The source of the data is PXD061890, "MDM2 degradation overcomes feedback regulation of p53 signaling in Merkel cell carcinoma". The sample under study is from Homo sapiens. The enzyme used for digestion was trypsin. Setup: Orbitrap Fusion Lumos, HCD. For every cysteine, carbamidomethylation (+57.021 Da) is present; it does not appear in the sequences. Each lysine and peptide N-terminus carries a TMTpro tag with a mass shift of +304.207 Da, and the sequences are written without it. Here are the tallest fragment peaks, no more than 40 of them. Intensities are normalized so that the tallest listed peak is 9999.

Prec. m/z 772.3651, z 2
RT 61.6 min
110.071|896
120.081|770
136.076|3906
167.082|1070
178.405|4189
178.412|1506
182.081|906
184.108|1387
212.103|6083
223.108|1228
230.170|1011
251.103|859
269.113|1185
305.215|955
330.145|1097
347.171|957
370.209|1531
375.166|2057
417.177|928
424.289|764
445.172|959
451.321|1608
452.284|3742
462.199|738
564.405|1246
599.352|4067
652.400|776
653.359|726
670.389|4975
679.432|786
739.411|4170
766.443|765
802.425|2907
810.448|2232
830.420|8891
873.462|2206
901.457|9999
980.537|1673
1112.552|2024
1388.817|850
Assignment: FFACAPNYSY, probability 0.99
Elemental formula: C67[13C]7H99N13[15N]2O19S; Precursor error: +1.2 ppm; Explained intensity: 66%; Protein match: NudC domain-containing protein 1 (NUDCD1, Q96RS6); Position in protein: 498-507; Species: Homo sapiens; Termini: one end was not made by the enzyme
Fragment annotation: 182.081 = y1 +Y, 269.113 = y2 +S, 452.284 = b1 +F, 599.352 = b2 +F, 670.389 = b3 +A, 830.420 = b4 +C, 901.457 = b5 +A, 1112.552 = b7 +PN, 251.103 = y2-H2O, 424.289 = a1, 802.425 = a4, 873.462 = a5, 184.108 = int. PN-CO, 212.103 = int. PN, 375.166 = int. PNY, 462.199 = int. PNYS, 120.081 = immonium F, 136.076 = immonium Y, 305.215 = whole tag